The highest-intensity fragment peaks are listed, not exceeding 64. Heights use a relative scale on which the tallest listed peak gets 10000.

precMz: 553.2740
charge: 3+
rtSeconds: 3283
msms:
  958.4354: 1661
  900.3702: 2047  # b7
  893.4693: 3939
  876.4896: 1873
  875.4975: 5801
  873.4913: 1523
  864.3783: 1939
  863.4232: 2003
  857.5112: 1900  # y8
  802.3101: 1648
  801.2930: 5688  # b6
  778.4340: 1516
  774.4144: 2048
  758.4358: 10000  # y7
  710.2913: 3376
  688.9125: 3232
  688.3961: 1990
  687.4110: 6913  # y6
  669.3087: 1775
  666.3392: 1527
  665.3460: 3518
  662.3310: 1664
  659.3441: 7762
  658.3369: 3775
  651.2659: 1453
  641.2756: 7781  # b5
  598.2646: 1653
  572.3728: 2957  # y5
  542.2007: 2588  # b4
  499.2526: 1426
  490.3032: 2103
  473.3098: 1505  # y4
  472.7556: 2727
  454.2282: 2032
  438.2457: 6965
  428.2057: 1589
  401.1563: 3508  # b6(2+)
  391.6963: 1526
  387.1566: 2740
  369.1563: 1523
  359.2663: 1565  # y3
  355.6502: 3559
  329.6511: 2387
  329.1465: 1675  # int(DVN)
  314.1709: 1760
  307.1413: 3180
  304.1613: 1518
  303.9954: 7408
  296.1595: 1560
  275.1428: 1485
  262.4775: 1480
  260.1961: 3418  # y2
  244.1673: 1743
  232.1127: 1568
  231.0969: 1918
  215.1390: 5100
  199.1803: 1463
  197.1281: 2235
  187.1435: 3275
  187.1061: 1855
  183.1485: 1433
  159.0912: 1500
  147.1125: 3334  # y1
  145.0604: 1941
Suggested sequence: M(+15.99)EHQVC(+57.02)VADVNVLK, very strong, 99%
Molecular formula: C69H116N20O23S2
Theoretical neutral mass: 1656.7964 Da
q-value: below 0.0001
From protein: Threonine synthase like 1 (THNSL1, A0AAA9T2U9)
Residues: 718-731
Taxon: Bos taurus
Neutral mass: 1656.800 Da
Order taken from the database: M1-Q4

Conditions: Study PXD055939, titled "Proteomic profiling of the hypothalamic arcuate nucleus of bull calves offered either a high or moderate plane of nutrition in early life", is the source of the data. Taxonomy: Bos taurus. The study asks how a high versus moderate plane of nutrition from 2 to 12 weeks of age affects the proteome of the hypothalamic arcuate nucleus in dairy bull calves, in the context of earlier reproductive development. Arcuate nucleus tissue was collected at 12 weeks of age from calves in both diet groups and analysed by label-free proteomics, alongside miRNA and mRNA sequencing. The proteins had been digested by trypsin. MS instrument: Q Exactive HF | fragmentation: HCD.